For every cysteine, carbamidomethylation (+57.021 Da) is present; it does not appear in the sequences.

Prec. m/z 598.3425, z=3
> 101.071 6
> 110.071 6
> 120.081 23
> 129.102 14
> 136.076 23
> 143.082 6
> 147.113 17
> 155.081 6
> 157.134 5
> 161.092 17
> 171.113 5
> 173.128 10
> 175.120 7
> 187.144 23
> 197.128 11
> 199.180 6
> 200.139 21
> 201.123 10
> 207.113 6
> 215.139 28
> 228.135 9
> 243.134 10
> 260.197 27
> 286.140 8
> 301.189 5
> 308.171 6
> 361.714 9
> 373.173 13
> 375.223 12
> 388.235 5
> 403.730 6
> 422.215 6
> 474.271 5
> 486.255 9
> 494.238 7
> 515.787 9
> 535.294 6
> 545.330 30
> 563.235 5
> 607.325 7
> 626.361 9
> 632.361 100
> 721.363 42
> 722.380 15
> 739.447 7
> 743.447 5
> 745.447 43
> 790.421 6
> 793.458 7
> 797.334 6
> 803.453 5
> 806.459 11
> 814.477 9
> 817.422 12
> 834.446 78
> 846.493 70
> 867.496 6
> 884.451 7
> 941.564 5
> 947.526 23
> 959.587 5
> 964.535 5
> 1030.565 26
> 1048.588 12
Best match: NIGHLADLLTLSGIDLK
Estimated probability: 0.99
Other possibilities: none close
Molecular formula: C80H137N21O25 | Matched intensity: 72% | Bond coverage: 12 of 16 | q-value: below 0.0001 | Residues the ladder does not order: N1-I2, G3-H4, A6-D7, G13-I14
Matched peaks:
> 101.071 6 ?
> 110.071 6 immonium H
> 120.081 23 ?
> 129.102 14 y1-18
> 136.076 23 ?
> 143.082 6 ?
> 147.113 17 y1
> 155.081 6 ?
> 157.134 5 ?
> 161.092 17 ?
> 171.113 5 int IG
> 173.128 10 int LS-28
> 175.120 7 ?
> 187.144 23 int LT-28
> 197.128 11 int LT-18
> 199.180 6 ?
> 200.139 21 a2
> 201.123 10 int LS
> 207.113 6 ?
> 215.139 28 int LT
> 228.135 9 b2
> 243.134 10 ?
> 260.197 27 y2
> 286.140 8 int GID
> 301.189 5 ?
> 308.171 6 y6-17^2
> 361.714 9 ?
> 373.173 13 int SGID
> 375.223 12 y3
> 388.235 5 ?
> 403.730 6 ?
> 422.215 6 b4
> 474.271 5 b9^2
> 486.255 9 ?
> 494.238 7 ?
> 515.787 9 b10-18^2
> 535.294 6 b5
> 545.330 30 y5
> 563.235 5 ?
> 607.325 7 ?
> 626.361 9 ?
> 632.361 100 y6
> 721.363 42 b7
> 722.380 15 ?
> 739.447 7 ?
> 743.447 5 ?
> 745.447 43 y7
> 790.421 6 ?
> 793.458 7 ?
> 797.334 6 ?
> 803.453 5 ?
> 806.459 11 ?
> 814.477 9 ?
> 817.422 12 b8-17
> 834.446 78 b8
> 846.493 70 y8
> 867.496 6 ?
> 884.451 7 ?
> 941.564 5 y9-18
> 947.526 23 b9
> 959.587 5 y9
> 964.535 5 ?
> 1030.565 26 b10-18
> 1048.588 12 b10

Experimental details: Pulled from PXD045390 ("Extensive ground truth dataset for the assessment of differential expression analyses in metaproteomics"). Digestion of the proteins employed trypsin. Data were collected with HCD fragmentation on Orbitrap Exploris 480.